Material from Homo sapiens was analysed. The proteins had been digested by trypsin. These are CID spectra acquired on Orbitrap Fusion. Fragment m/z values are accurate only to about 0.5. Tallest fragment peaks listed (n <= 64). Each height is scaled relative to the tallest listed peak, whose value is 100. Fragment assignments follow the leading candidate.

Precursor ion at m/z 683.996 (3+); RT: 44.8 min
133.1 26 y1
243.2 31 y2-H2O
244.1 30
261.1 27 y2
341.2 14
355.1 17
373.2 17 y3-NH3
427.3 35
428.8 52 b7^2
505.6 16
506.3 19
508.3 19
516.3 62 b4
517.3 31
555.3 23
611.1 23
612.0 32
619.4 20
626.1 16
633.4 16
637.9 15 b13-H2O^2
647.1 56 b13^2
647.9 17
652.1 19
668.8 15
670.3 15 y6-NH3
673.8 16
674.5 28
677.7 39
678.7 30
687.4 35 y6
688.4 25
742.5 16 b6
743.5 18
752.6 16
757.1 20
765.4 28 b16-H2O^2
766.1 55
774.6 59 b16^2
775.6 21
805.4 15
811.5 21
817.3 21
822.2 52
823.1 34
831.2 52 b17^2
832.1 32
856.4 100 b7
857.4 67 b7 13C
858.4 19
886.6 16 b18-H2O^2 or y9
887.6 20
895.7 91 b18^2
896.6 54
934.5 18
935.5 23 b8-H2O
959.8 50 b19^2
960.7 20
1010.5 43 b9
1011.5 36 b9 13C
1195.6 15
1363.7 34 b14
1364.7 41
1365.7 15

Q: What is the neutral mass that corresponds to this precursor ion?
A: 2048.966 Da = 3 × (m/z − 1.00728).

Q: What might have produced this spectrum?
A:
* HHLQPENPGPGGAAPSLEQN (confidence 99%)

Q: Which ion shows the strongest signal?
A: m/z 856.4 is due to b7, that is, the first 7 residues (HHLQPEN), charge 1+.

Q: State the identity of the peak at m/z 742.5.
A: At m/z 742.5: b6, corresponding to the first 6 residues (HHLQPE), charge 1+.

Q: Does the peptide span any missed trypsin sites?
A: No missed cleavages.